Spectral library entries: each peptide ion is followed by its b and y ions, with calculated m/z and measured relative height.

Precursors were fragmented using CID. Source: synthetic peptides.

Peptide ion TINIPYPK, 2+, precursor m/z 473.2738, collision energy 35
215.139 25 b2
244.166 4 y2
329.182 6 b3
442.266 13 b4
504.282 23 y4
617.366 7 y5
702.382 3 b6
731.409 100 y6

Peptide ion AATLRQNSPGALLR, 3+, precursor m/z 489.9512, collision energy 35
143.081 1 b2
244.129 2 b3
288.203 2 y2
313.703 71 y6(2+)
357.213 7 b4
378.212 2 b7(2+)
401.287 5 y3
414.240 3 y8(2+)
421.728 42 b8(2+)
470.254 8 b9(2+)
472.324 14 y4
478.270 100 y9(2+)
513.314 2 b5
529.346 17 y5
534.283 3 b11(2+)
556.320 13 y10(2+)
590.825 1 b12(2+)
612.862 8 y11(2+)
626.398 90 y6
641.373 3 b6
647.367 3 b13(2+)
663.386 54 y12(2+)
698.905 2 y13(2+)
713.430 4 y7
755.416 3 b7
842.448 17 b8

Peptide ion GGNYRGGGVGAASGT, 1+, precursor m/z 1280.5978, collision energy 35
548.258 72 b5
562.283 3 y7
605.279 12 b6
662.300 12 b7
719.322 9 b8
733.348 12 y10
818.390 16 b9
875.412 22 b10
889.449 19 y11
946.449 19 b11
1017.486 28 b12
1052.512 53 y12
1104.518 28 b13
1161.540 100 b14
1166.555 34 y13
1223.576 6 y14

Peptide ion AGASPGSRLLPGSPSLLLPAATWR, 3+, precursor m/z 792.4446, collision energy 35
351.190 3 y6(2+)
407.732 1 y7(2+)
455.759 2 b10(2+)
462.246 2 y3
520.816 2 y9(2+)
533.283 2 y4
576.312 8 b13(2+)
604.320 3 y5
612.859 13 y11(2+)
624.838 3 b14(2+)
668.354 4 b15(2+)
684.342 1 b8
701.373 100 y6
724.896 17 b16(2+)
733.412 56 y14(2+)
781.438 43 b17(2+)
814.457 25 y7
837.981 86 b18(2+)
910.510 43 b10
922.025 2 b20(2+)
927.541 16 y8
957.544 2 b21(2+)
1040.625 2 y9
1045.099 13 y20(2+)
1127.657 1 y10
1151.617 9 b13
1152.645 6 y23(2+)
1224.710 4 y11
1465.816 1 y14

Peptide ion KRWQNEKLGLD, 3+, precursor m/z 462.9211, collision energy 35
134.045 15 y1
143.105 6 b2(2+)
236.145 6 b3(2+)
247.129 15 y2
285.203 9 b2
357.196 6 b5(2+)
394.711 6 y7(2+)
417.234 12 y4
421.717 12 b6(2+)
471.283 12 b3
485.764 15 b7(2+)
542.307 39 b8(2+)
545.329 42 y5
551.780 15 y9(2+)
570.817 39 b9(2+)
599.341 9 b4
627.359 100 b10(2+)
629.831 52 y10(2+)
674.372 27 y6
788.415 21 y7
842.427 9 b6

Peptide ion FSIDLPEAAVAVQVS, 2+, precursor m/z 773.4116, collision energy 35
333.177 19 y3
432.245 9 y4
463.219 7 b4
503.282 35 y5
576.303 40 b5
602.351 37 y6
673.388 23 y7
802.398 4 b7
873.468 16 y9
944.472 30 b9
970.520 100 y10
1043.541 74 b10
1083.604 7 y11
1114.578 18 b11
1198.631 4 y12
1213.646 44 b12
1341.705 16 b13

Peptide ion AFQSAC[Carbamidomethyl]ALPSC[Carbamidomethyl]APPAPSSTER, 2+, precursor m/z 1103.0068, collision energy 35
492.241 2 y4
505.241 1 b5
676.326 26 y6
678.814 1 y13(2+)
736.308 5 b7
844.416 4 y8
849.392 27 b8
850.890 12 y16(2+)
929.925 2 y18(2+)
941.469 69 y9
946.445 2 b9
993.954 3 y19(2+)
1012.506 9 y10
1033.477 2 b10
1172.536 4 y11
1193.508 4 b11
1259.568 3 y12
1264.545 33 b12
1356.621 100 y13
1361.598 2 b13
1469.705 10 y14
1529.688 16 b15
1540.742 4 y15
1700.773 4 y16

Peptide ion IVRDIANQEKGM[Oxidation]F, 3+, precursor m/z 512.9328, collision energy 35
166.086 10 y1
185.134 3 b3(2+)
213.160 2 b2
242.648 5 b4(2+)
299.190 2 b5(2+)
313.122 2 y2
314.144 2 y5(2+)
334.708 4 b6(2+)
369.261 12 b3
370.143 5 y3
378.173 10 y6(2+)
391.730 10 b7(2+)
435.195 25 y7(2+)
455.759 32 b8(2+)
470.713 6 y8(2+)
484.288 16 b4
498.238 49 y4
520.280 2 b9(2+)
527.255 2 y9(2+)
584.328 2 b10(2+)
584.769 2 y10(2+)
597.372 9 b5
612.838 4 b11(2+)
627.281 27 y5
662.819 9 y11(2+)
668.409 28 b6
686.356 100 b12(2+)
712.354 6 y12(2+)
755.339 11 y6
782.452 7 b7
869.382 3 y7
910.510 1 b8

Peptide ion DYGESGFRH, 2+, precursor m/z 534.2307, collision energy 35
156.077 6 y1
258.638 1 y4(2+)
279.098 21 b2
302.154 8 y5(2+)
312.178 9 y2
336.119 14 b3
366.675 3 y6(2+)
395.186 53 y7(2+)
459.246 13 y3
465.162 12 b4
476.717 100 y8(2+)
516.268 70 y4
552.194 3 b5
603.300 85 y5
609.215 2 b6
732.342 14 y6
756.284 2 b7
789.364 58 y7
912.385 25 b8

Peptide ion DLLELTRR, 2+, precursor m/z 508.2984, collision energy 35
175.119 9 y1
229.118 8 b2
273.180 6 y4(2+)
337.701 2 y5(2+)
342.202 3 b3
394.243 8 y6(2+)
432.268 3 y3
450.785 100 y7(2+)
471.245 3 b4
545.352 4 y4
674.394 4 y5
787.478 1 y6
841.478 10 b7

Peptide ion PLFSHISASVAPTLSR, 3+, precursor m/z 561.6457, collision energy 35
211.144 2 b2
287.171 22 y5(2+)
322.690 9 y6(2+)
348.197 4 b6(2+)
372.224 1 y7(2+)
375.235 4 y3
391.713 4 b7(2+)
415.740 2 y8(2+)
427.232 7 b8(2+)
470.748 12 b9(2+)
476.283 8 y4
494.775 2 y10(2+)
520.282 31 b10(2+)
551.317 3 y11(2+)
555.801 13 b11(2+)
573.336 100 y5
582.303 5 b5
619.846 3 y12(2+)
644.373 43 y6
654.851 3 b13(2+)
663.362 3 y13(2+)
695.388 5 b6
711.393 3 b14(2+)
736.896 16 y14(2+)
743.441 8 y7
782.420 3 b7
793.438 3 y15(2+)
830.473 5 y8
853.457 4 b8
901.510 4 y9
940.489 6 b9
988.542 3 y10
1039.557 4 b10
1110.594 7 b11

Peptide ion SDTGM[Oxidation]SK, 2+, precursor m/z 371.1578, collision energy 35
147.113 6 y1
203.066 48 b2
234.145 5 y2
270.128 7 y5(2+)
304.114 10 b3
327.642 4 y6(2+)
381.180 2 y3
438.202 23 y4
508.171 3 b5
539.249 100 y5
595.203 2 b6
654.276 2 y6